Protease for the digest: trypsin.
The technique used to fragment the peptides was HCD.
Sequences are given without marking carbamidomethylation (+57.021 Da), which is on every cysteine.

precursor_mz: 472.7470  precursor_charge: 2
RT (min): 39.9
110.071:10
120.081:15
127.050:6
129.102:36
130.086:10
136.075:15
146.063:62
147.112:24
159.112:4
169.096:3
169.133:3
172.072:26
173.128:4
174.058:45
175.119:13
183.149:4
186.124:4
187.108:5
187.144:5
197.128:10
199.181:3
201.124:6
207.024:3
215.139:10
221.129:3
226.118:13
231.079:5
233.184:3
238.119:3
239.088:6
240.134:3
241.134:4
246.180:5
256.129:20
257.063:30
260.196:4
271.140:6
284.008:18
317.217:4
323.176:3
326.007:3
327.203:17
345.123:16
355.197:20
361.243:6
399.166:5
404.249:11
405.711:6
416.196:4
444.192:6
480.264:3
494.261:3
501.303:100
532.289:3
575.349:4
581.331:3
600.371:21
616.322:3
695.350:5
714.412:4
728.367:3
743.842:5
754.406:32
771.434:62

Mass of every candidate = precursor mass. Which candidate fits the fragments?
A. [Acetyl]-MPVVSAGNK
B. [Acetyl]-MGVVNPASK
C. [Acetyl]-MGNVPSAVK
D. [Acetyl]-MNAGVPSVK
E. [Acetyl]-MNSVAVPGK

Answer: C
The number of matched b and y ions is 3 for A, 5 for B, 12 for C, 4 for D and 3 for E.

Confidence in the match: almost certain, 99%
Peak assignments: 147.112 -> y1, 246.180 -> y2, 317.217 -> y3, 404.249 -> y4, 501.303 -> y5, 600.371 -> y6, 714.412 -> y7, 771.434 -> y8, 174.058 -> b1, 231.079 -> b2, 345.123 -> b3, 444.192 -> b4, 129.102 -> y1-H2O, 130.086 -> y1-NH3, 754.406 -> y8-NH3, 146.063 -> a1, 416.196 -> a4, 169.133 -> internal-VP-CO, 172.072 -> internal-GN, 197.128 -> internal-VP, 238.119 -> internal-PSA-H2O, 256.129 -> internal-PSA, 271.140 -> internal-GNV, 355.197 -> internal-VPSA